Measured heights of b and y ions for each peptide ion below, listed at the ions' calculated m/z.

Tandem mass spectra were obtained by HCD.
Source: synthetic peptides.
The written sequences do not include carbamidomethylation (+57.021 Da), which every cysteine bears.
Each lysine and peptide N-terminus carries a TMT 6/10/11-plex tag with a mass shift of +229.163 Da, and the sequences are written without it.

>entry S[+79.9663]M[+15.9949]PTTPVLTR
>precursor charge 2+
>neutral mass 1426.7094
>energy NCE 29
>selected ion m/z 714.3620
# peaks
mz[175.119]=89 <y1>
mz[276.167]=17 <y2>
mz[389.251]=22 <y3>
mz[397.169]=100 <b1>
mz[544.204]=18 <b2>
mz[585.372]=56 <y5>
mz[686.420]=22 <y6>
mz[787.467]=4 <y7>
mz[843.352]=7 <b5>
mz[884.520]=100 <y8>
mz[1031.555]=21 <y9>
mz[1039.473]=10 <b7>
mz[1152.557]=4 <b8>
$$$$

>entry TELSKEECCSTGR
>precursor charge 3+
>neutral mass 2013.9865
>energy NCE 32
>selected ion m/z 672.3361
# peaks
mz[175.119]=42 <y1>
mz[232.140]=11 <y2>
mz[331.218]=20 <b1>
mz[333.188]=7 <y3>
mz[420.220]=10 <y4>
mz[460.260]=43 <b2>
mz[509.321]=35 <b5 2+>
mz[573.345]=23 <b3>
mz[573.842]=84 <b6 2+>
mz[580.251]=7 <y5>
mz[638.363]=100 <b7 2+>
mz[678.316]=16 <y9 2+>
mz[718.379]=44 <b8 2+>
mz[721.832]=34 <y10 2+>
mz[740.281]=53 <y6>
mz[778.374]=72 <y11 2+>
mz[798.394]=49 <b9 2+>
mz[841.910]=45 <b10 2+>
mz[842.895]=62 <y12 2+>
mz[869.324]=21 <y7>
mz[892.434]=30 <b11 2+>
mz[920.945]=89 <b12 2+>
mz[998.367]=17 <y8>
$$$$

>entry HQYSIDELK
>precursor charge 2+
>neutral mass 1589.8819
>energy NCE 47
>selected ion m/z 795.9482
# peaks
mz[367.229]=100 <b1>
mz[376.276]=69 <y1>
mz[489.360]=24 <y2>
mz[495.288]=60 <b2>
mz[618.402]=21 <y3>
mz[658.351]=19 <b3>
mz[733.429]=9 <y4>
mz[745.383]=13 <b4>
mz[933.545]=5 <y6>
mz[973.494]=13 <b6>
$$$$

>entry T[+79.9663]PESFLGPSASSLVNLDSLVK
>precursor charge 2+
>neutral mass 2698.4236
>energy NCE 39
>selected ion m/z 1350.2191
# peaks
mz[376.276]=100 <y1>
mz[411.184]=97 <b1>
mz[475.344]=41 <y2>
mz[588.428]=18 <y3>
mz[637.280]=15 <b3>
mz[675.460]=86 <y4>
mz[724.312]=2 <b4>
mz[790.487]=23 <y5>
mz[858.491]=10 <y15 2+>
mz[871.380]=3 <b5>
mz[903.571]=16 <y6>
mz[984.464]=14 <b6>
mz[1017.614]=32 <y7>
mz[1041.486]=10 <b7>
mz[1116.683]=16 <y8>
mz[1229.767]=5 <y9>
mz[1316.799]=7 <y10>
mz[1403.831]=7 <y11>
mz[1474.868]=3 <y12>
mz[1658.953]=9 <y14>
mz[1715.974]=14 <y15>
mz[1829.058]=3 <y16>
$$$$

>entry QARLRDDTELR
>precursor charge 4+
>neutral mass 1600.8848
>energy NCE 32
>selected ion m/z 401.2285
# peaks
mz[175.119]=59 <y1>
mz[285.522]=5 <b5 3+>
mz[288.203]=70 <y2>
mz[293.187]=8 <b3 2+>
mz[323.865]=28 <b6 3+>
mz[358.229]=17 <b1>
mz[362.207]=100 <b7 3+>
mz[395.889]=7 <b8 3+>
mz[415.562]=4 <y10 3+>
mz[417.246]=28 <y3>
mz[427.780]=2 <b5 2+>
mz[429.266]=11 <b2>
mz[438.904]=28 <b9 3+>
mz[452.728]=3 <y7 2+>
mz[476.598]=8 <b10 3+>
mz[485.293]=5 <b6 2+>
mz[509.270]=16 <y8 2+>
mz[518.293]=49 <y4>
mz[542.807]=4 <b7 2+>
mz[593.331]=3 <b8 2+>
mz[633.320]=10 <y5>
mz[657.852]=6 <b9 2+>
mz[714.394]=2 <b10 2+>
mz[748.347]=4 <y6>
$$$$

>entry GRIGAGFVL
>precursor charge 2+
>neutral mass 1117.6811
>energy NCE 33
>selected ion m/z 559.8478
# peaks
mz[132.102]=11 <y1>
mz[231.170]=25 <y2>
mz[307.203]=3 <b4 2+>
mz[342.721]=4 <b5 2+>
mz[371.232]=9 <b6 2+>
mz[443.293]=3 <b2>
mz[444.766]=62 <b7 2+>
mz[494.301]=100 <b8 2+>
mz[741.457]=2 <b6>
mz[888.525]=9 <b7>
mz[987.594]=3 <b8>
$$$$

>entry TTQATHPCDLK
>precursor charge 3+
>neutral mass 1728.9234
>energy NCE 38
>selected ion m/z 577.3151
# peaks
mz[331.218]=8 <b1>
mz[376.276]=44 <y1>
mz[382.712]=9 <y4 2+>
mz[431.239]=100 <y5 2+>
mz[435.238]=15 <b6 2+>
mz[489.360]=55 <y2>
mz[499.768]=6 <y6 2+>
mz[550.292]=6 <y7 2+>
mz[560.324]=25 <b3>
mz[563.779]=1 <b8 2+>
mz[604.387]=53 <y3>
mz[621.293]=12 <b9 2+>
mz[631.361]=47 <b4>
mz[677.835]=2 <b10 2+>
mz[700.364]=2 <y10 2+>
mz[732.409]=91 <b5>
mz[764.417]=54 <y4>
mz[861.470]=89 <y5>
mz[869.468]=24 <b6>
mz[998.529]=2 <y6>
$$$$